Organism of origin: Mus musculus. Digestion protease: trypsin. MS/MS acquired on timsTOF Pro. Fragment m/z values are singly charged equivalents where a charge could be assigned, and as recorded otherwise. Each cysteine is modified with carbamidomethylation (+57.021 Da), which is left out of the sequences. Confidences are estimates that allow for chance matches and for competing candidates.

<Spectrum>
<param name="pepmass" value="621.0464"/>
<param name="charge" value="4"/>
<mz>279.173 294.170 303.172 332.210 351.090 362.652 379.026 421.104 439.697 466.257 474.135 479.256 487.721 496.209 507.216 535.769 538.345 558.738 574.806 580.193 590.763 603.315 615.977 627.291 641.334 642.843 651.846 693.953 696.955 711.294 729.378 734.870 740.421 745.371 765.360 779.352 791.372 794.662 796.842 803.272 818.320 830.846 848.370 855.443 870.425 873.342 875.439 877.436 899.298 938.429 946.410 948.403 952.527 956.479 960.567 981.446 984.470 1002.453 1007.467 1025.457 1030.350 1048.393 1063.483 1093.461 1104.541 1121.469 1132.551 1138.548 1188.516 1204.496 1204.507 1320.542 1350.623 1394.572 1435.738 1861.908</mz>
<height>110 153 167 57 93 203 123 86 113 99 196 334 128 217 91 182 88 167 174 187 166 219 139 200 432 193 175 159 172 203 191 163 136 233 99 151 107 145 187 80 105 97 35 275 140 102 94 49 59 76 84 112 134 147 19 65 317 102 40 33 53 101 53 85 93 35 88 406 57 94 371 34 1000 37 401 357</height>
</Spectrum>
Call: (+26.02)-LRFPAEDEFPDLSSHNNHMAK
Reliability: 25%
Marked peaks:
y12+: 1350.623
y10+: 1138.548
b8+: 984.470
b7+: 855.443
y11++: 627.291
b6+: 740.421
y8+: 938.429
y9-H2O+: 1007.467
y9+: 1025.457